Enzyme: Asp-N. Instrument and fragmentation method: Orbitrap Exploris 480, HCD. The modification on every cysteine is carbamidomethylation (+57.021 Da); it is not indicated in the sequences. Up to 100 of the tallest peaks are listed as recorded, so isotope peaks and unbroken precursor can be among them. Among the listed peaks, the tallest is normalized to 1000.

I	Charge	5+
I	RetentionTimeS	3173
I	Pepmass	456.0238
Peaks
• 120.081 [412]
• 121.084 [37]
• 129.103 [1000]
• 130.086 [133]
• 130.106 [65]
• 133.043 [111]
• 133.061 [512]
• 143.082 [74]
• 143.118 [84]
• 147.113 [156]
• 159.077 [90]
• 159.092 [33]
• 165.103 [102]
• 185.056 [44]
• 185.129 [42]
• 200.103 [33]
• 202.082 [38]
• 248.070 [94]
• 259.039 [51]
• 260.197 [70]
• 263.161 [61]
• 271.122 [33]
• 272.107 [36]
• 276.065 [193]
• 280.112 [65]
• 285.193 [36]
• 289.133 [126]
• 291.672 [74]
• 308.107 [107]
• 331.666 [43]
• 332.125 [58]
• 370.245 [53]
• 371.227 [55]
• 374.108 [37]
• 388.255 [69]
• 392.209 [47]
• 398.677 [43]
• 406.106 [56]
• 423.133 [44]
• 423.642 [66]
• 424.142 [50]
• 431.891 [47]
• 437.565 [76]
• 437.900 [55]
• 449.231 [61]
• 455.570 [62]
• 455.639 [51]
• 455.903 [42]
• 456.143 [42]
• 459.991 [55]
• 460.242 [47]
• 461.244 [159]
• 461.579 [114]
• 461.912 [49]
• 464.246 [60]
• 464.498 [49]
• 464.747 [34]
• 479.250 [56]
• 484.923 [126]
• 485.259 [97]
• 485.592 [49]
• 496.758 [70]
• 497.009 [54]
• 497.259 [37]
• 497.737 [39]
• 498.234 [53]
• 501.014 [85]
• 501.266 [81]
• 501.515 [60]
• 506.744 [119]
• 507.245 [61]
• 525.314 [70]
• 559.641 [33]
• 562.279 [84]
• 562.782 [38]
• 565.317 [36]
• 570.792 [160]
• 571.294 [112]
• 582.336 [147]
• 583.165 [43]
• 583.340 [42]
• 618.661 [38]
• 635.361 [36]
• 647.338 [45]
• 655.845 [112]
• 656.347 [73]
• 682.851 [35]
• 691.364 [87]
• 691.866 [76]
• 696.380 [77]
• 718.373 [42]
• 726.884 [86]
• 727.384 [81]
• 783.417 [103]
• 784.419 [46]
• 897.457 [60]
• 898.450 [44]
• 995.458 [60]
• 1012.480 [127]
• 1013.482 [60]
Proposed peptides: {"DCFCKIAAGIKN(+0.98)NSNGHQLK": "highly likely, 95%"}
Error: -0.5 ppm | Explained intensity: 72% | Order taken from the database: D1-C2, K5-I6, G9-I10
Identified fragments: 129.103: y1-H2O, 120.081: immonium F, 276.065: b2, 570.792: y10++, 461.244: y13+++, 147.113: y1, 582.336: y5, 130.086: y1-NH3, 1012.480: y9, 289.133: internal CK, 484.923: y14+++, 506.744: y9++, 461.579: y13+++ isotope, 571.294: y10++ isotope, 655.845: y12++, 133.043: immonium C(cam), 308.107: internal CF, 783.417: y7, 485.259: y14+++ isotope, 248.070: a2, 691.364: y13++, 726.884: y14++, 562.279: y10-NH3++, 727.384: y14++ isotope, 696.380: y6, 437.565: y12+++, 691.866: y13++ isotope, 143.082: internal AA, 291.672: y5++, 656.347: y12++ isotope, 260.197: y2, 525.314: y4, 388.255: y3, 280.112: internal CF-CO, 130.106: y1-H2O isotope, 449.231: y8++, 507.245: y9++ isotope, 263.161: y4++, 897.457: y8, 1013.482: y9 isotope, 995.458: y9-NH3, 371.227: y3-NH3, 437.900: y12+++ isotope, 370.245: y3-H2O, 498.234: y9-NH3++, 485.592: y14+++ 2nd isotope, 461.912: y13+++ 2nd isotope, 392.209: y7++, 784.419: y7 isotope, 647.338: y12-NH3++, 423.133: b3, 583.165: b4, 185.129: internal IA, 583.340: y5 isotope, 718.373: y14-NH3++, 497.737: y9-H2O++, 618.661: y17+++, 562.782: y10-NH3++ isotope, 202.082: internal NS, 121.084: immonium F isotope, 565.317: y16+++, 682.851: y13-NH3++, 200.103: internal AAG